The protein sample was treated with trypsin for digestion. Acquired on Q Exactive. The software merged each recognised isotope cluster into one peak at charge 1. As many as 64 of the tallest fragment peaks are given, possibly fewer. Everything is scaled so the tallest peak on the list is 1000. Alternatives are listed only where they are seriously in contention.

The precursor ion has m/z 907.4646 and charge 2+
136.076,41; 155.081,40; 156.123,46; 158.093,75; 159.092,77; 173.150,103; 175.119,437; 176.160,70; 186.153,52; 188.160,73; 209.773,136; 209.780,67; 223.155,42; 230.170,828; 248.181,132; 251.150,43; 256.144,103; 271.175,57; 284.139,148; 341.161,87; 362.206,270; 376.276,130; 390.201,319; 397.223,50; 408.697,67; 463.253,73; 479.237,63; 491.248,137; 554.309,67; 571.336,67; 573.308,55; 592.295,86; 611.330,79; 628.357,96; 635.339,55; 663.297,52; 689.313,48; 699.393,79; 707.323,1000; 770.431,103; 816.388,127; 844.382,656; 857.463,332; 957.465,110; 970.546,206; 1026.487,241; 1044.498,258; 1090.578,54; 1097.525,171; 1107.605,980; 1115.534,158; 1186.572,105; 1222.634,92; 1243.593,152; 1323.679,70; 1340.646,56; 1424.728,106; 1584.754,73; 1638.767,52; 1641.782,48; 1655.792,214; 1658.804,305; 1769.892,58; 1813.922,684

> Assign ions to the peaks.
175.119 [y1 +R]; 571.336 [y4 +PWL]; 628.357 [y5 +G]; 699.393 [y6 +A]; 770.431 [y7 +A]; 857.463 [y8 +S]; 970.546 [y9 +I]; 1107.605 [y10 +H]; 554.309 [y10(2+)]; 1222.634 [y11 +D]; 1323.679 [y12 +T]; 1424.728 [y13 +T]; 390.201 [b1 +(tmt)-C(cam)]; 491.248 [b2 +T]; 592.295 [b3 +T]; 707.323 [b4 +D]; 844.382 [b5 +H]; 957.465 [b6 +I]; 1044.498 [b7 +S]; 1115.534 [b8 +A]; 1186.572 [b9 +A]; 1243.593 [b10 +G]; 1340.646 [b11 +P]; 158.093 [y1-17]; 271.175 [y2-17]; 611.330 [y5-17]; 1090.578 [y10-17]; 689.313 [b4-18]; 1026.487 [b7-18]; 1097.525 [b8-18]; 362.206 [a1]; 463.253 [a2]; 816.388 [a5]; 1813.922 [precursor]; 155.081 [internal-GP]; 223.155 [internal-HI-28]; 251.150 [internal-HI]; 256.144 [internal-PW-28]; 284.139 [internal-PW]; 341.161 [internal-GPW]; 397.223 [internal-PWL]; 159.092 [Imm-W]; 230.170 [intact tag]

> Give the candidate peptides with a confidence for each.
{"(tmt)-C(cam)TTDHISAAGPWLR": 0.99}

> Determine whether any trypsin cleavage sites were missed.
None were missed.

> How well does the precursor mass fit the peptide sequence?
m/z (calc) = 907.4645; error = +0.1 ppm.

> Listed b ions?
b1, b2, b3, b4, b5, b6, b7, b8, b9, b10 and b11.

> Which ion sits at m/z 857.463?
For m/z 857.463, the assignment is y8: the last 8 residues (SAAGPWLR), charge 1+.